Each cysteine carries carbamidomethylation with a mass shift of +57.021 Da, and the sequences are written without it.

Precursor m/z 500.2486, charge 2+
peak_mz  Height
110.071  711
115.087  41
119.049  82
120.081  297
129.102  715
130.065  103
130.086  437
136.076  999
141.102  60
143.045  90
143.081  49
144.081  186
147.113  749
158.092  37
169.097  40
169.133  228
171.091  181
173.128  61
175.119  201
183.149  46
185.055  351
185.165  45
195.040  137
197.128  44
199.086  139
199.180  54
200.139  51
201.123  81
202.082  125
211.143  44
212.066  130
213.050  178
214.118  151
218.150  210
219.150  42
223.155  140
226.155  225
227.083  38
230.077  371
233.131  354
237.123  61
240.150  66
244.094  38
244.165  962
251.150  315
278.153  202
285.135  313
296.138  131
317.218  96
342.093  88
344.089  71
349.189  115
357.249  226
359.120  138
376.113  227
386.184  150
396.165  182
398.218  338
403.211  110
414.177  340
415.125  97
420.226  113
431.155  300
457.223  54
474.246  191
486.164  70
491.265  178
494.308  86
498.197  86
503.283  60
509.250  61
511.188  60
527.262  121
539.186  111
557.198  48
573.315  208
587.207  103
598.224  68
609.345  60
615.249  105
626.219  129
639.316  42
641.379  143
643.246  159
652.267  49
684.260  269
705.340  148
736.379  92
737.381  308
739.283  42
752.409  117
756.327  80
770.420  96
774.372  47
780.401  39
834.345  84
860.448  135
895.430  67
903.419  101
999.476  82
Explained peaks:
* 244.165 = y2
* 147.113 = y1
* 129.102 = y1-18
* 110.071 = Imm-H
* 130.086 = y1-17
* 230.077 = b2
* 414.177 = internal-EFH
* 398.218 = internal-FHL
* 120.081 = Imm-F
* 357.249 = y3
* 226.155 = y2-18
* 396.165 = internal-EFH-18
* 213.050 = b2-17
* 643.246 = b5
* 641.379 = y5
* 359.120 = b3
* 212.066 = b2-18
* 626.219 = b5-17
* 202.082 = a2
* 527.262 = internal-EFHL
* 752.409 = y6-18
* 615.249 = a5
* 770.420 = y6
* 342.093 = b3-17
* 494.308 = y4
* 756.327 = b6
Peptide call: DNEFHLPK
Probability: 99%
PTMs: none
Chemical formula: C45H66N12O14
Precursor mass error: +0.5 ppm
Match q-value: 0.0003

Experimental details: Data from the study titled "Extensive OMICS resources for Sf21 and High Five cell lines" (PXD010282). Species listed for the study: Spodoptera frugiperda and Trichoplusia ni. Experimental condition: strain: Sf21; material: cells; extract: tryptic peptides, high pH reversed-phase prefractionated; method: MaxQuant Andromeda peak list, HCD FTMS. The protease here was trypsin. Where isotope peaks gave a fragment's charge, it was converted to its singly charged m/z.